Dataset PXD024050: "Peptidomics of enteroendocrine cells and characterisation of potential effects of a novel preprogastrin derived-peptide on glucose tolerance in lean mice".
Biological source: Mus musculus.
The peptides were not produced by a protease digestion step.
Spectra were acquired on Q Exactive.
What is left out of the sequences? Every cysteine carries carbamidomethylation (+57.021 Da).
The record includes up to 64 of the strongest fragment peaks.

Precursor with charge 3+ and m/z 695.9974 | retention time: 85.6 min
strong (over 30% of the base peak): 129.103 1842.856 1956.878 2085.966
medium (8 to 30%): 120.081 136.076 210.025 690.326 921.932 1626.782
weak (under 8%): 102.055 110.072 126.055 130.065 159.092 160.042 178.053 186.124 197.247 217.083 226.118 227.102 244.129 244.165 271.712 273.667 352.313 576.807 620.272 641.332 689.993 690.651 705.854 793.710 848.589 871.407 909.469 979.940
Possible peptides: {"KDTDSEEEIREAFRVFD": 0.90}
Chemical formula: C89H136N24O34
Theoretical neutral mass: 2084.9651 Da
Error: +2.5 ppm
Explained intensity: 57%
Peak identities: 576.81 = y9(2+), 641.33 = y10(2+), 705.85 = y11(2+), 1626.78 = y13, 871.41 = y14(2+), 1842.86 = y15, 921.93 = y15(2+), 244.13 = b2, 226.12 = b2-18, 227.10 = b2-17, 689.99 = prec-18(3+), 690.33 = prec-17(3+), 2085.97 = prec, 102.06 = immonium E, 120.08 = immonium F, 690.65 = prec-17(3+)+i